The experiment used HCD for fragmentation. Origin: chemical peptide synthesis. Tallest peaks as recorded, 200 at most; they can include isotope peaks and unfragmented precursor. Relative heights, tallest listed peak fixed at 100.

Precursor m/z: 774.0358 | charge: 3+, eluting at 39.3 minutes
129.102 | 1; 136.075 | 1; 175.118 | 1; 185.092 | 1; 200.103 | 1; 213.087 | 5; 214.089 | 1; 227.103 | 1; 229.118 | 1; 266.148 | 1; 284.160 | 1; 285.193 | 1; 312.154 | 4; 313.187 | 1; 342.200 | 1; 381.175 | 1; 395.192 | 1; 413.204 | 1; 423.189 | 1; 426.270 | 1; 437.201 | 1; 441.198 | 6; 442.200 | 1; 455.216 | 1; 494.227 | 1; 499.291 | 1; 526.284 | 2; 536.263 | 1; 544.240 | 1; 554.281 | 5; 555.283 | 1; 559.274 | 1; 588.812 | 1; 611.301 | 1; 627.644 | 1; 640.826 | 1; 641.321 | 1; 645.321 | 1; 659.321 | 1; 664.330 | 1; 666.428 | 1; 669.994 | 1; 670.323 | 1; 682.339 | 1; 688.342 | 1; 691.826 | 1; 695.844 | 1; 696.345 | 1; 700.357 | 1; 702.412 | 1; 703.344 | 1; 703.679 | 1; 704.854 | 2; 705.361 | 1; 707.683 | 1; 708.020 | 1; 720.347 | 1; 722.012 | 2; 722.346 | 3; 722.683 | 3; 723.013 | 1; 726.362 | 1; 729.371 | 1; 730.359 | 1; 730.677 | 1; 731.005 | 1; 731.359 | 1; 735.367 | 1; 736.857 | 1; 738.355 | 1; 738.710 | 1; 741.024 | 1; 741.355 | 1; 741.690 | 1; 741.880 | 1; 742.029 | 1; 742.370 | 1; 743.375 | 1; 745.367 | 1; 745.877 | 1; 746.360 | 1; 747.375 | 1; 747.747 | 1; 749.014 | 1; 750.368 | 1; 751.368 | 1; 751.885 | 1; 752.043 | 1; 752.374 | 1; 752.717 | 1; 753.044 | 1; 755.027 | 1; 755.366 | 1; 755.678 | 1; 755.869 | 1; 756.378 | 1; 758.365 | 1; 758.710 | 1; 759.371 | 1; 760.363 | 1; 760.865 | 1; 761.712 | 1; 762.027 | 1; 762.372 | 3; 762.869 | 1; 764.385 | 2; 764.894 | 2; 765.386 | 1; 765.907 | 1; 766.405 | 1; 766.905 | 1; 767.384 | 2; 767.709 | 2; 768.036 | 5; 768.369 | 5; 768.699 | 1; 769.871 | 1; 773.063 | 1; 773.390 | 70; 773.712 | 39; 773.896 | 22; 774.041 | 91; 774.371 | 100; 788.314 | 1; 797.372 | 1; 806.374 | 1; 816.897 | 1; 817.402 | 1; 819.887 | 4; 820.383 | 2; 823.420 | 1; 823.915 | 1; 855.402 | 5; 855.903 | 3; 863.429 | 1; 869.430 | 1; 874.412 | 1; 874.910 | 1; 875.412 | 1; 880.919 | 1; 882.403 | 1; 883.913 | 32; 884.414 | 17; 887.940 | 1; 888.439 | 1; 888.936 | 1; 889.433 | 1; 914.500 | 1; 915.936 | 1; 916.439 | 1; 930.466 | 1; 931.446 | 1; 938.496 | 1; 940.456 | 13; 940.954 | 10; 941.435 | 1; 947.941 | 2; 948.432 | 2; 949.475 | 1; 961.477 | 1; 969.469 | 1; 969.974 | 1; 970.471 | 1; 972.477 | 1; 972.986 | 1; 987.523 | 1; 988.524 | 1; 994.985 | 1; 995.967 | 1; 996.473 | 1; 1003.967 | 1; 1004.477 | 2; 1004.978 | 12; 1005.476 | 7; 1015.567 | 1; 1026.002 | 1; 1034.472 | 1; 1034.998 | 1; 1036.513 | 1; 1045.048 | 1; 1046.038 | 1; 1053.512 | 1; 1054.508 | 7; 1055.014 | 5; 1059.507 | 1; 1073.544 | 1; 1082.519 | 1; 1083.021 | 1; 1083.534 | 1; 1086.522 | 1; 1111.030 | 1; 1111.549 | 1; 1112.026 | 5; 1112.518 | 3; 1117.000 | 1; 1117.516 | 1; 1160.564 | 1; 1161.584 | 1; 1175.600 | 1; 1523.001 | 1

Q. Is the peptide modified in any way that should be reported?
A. No reportable modification.

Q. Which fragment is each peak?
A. 175.118 y_1 | 185.092 a_2 | 200.103 QA internal | 213.087 b_2 | 214.089 b_2 M+1 | 229.118 VE internal | 284.160 a_3 | 312.154 b_3 | 342.200 VEL internal | 413.204 a_4 | 423.189 b_4-H2O | 441.198 b_4 | 442.200 b_4 M+1 | 526.284 a_5 | 554.281 b_5 | 555.283 b_5 M+1 | 611.301 b_6 | 640.826 y_11^2+ | 664.330 b_7-H2O | 670.323 y_18^3+ | 682.339 b_7 | 695.844 y_12-H2O^2+ | 696.345 y_12-H2O^2+ M+1 | 703.344 y_19^3+ | 703.679 y_19^3+ M+1 | 704.854 y_12^2+ | 705.361 y_12^2+ M+1 | 762.372 y_13^2+ | 762.869 y_13^2+ M+1 | 768.036 precursor-H2O^3+ | 768.369 precursor-H2O^3+ M+1 | 768.699 precursor-H2O^3+ M+2 | 774.041 precursor^3+ | 774.371 precursor^3+ M+1 | 797.372 b_8 | 819.887 y_14^2+ | 820.383 y_14^2+ M+1 | 855.402 y_15^2+ | 855.903 y_15^2+ M+1 | 883.913 y_16^2+ | 884.414 y_16^2+ M+1 | 931.446 y_17-H2O^2+ | 940.456 y_17^2+ | 940.954 y_17^2+ M+1 | 995.967 y_18-H2O^2+ | 996.473 y_18-H2O^2+ M+1 | 1004.978 y_18^2+ | 1005.476 y_18^2+ M+1 | 1054.508 y_19^2+ | 1055.014 y_19^2+ M+1 | 1112.026 y_20^2+ | 1112.518 y_20^2+ M+1

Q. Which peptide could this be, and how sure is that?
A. PDVELGADDQAFVFEGNRGQR
Confidence: confident